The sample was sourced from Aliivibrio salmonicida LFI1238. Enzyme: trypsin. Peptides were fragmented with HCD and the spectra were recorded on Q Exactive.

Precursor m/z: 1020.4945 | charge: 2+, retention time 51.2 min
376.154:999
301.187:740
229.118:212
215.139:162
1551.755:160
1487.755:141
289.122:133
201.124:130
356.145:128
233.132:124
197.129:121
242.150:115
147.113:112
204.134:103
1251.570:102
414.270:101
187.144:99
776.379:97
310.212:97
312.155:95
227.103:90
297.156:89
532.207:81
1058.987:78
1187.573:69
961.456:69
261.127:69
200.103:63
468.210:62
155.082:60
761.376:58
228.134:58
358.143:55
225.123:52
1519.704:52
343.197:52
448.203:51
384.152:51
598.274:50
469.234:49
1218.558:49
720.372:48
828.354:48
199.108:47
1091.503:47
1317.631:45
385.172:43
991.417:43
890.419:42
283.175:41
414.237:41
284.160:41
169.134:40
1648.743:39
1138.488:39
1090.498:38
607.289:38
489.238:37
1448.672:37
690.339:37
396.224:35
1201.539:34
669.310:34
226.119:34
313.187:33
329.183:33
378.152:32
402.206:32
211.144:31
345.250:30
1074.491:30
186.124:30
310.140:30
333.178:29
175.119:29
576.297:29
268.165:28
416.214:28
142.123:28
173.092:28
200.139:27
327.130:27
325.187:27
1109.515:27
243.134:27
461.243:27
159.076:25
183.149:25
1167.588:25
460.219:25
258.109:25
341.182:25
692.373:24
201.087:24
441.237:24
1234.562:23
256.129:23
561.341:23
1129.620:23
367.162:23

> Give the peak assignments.
147.113: y1 | 186.124: y2-H2O | 201.124: a2 | 204.134: y2 | 229.118: b2 | 256.129: internal PGT | 268.165: internal IPG | 283.175: y3-H2O | 284.160: y3-NH3 | 297.156: internal PAQ | 301.187: y3 | 312.155: b3-CH4SO | 358.143: b3-H2O | 376.154: b3 | 385.172: internal PGTE | 414.270: y4 | 460.219: internal PAQY | 461.243: a4 | 489.238: b4 | 532.207: internal PGTEM[Oxidation] | 561.341: y5 | 607.289: internal PAQYF | 690.339: y12-H2O²⁺ | 720.372: internal PAQYFL | 776.379: y14²⁺ | 1167.588: y10 | 1487.755: y14-CH4SO | 1551.755: y14

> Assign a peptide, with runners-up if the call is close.
DIM[Oxidation]IPGTEM[Oxidation]PAQYFLPGK
Certainty: almost certain
Competing matches: none close

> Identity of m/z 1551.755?
m/z 1551.755 is y14: the last 14 residues (PGTEMPAQYFLPGK), charge 1+.